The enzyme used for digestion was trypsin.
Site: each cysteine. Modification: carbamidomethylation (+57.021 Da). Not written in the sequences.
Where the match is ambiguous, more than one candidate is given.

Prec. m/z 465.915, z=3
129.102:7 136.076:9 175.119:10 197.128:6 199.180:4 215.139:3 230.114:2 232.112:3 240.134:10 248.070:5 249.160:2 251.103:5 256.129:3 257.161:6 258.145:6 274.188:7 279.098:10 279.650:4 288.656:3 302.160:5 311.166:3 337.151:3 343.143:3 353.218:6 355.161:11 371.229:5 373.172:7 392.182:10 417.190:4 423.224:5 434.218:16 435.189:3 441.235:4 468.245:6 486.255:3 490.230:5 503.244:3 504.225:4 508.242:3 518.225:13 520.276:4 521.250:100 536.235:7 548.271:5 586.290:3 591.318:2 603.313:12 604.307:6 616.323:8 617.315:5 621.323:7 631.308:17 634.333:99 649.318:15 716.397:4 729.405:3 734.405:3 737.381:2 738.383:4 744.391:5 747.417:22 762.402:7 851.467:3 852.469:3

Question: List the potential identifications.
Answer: EKDYIILSCVR (99%)

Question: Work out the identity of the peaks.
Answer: [(136.076, "imm(Y)"), (175.119, "y1"), (240.134, "b2-H2O"), (248.070, "SC internal"), (251.103, "DY-CO internal"), (257.161, "y2-NH3"), (258.145, "b2"), (274.188, "y2"), (279.098, "DY internal"), (355.161, "b3-H2O"), (373.172, "b3"), (392.182, "DYI internal"), (417.190, "y3-NH3"), (434.218, "y3"), (503.244, "y4-H2O"), (504.225, "y4-NH3"), (508.242, "a4"), (518.225, "b4-H2O"), (520.276, "KDYI internal"), (521.250, "y4"), (536.235, "b4"), (616.323, "y5-H2O"), (621.323, "a5"), (631.308, "b5-H2O"), (634.333, "y5"), (649.318, "b5"), (729.405, "y6-H2O"), (734.405, "a6"), (744.391, "b6-H2O"), (747.417, "y6"), (762.402, "b6")]